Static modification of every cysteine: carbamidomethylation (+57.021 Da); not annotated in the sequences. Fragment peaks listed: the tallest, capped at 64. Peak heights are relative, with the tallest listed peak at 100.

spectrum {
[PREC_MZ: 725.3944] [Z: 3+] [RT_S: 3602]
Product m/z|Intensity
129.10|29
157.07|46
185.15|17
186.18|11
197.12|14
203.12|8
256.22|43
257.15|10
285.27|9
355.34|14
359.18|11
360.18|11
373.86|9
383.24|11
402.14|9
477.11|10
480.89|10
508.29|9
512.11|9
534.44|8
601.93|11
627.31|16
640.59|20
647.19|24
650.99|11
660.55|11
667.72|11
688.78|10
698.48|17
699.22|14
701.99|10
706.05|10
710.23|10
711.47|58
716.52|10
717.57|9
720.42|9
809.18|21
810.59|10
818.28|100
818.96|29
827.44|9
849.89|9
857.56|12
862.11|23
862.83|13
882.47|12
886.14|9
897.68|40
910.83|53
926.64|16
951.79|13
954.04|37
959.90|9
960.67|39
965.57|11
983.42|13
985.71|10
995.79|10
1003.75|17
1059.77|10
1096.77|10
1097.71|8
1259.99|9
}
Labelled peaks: 818.28 y(16)^2+, 711.47 y(6)-18, 910.83 y(18)^2+, 157.07 b(1), 256.22 b(2), 129.10 a(1), 640.59 y(19)^3+, 627.31 y(12)^2+, 355.34 b(3), 857.56 y(8), 359.18 y(3), 402.14 b(12)^3+, 959.90 y(19)^2+
Candidate sequences: {"(+43.01)-LVVGKPGLDGHSNGAEQIALR": "40%"}
Neutral mass: 2173.161 Da

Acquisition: Sample species: Methylorubrum extorquens PA1. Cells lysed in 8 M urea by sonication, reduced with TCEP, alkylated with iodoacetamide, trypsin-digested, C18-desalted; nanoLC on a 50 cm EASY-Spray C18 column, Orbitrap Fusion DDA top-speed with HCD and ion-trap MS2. Sample conditions: strain: PA1; material: bacterial cells. Proteins were subjected to digestion with trypsin. Fragmentation: HCD; instrument: Orbitrap Fusion. Fragment m/z values are accurate only to about 0.5.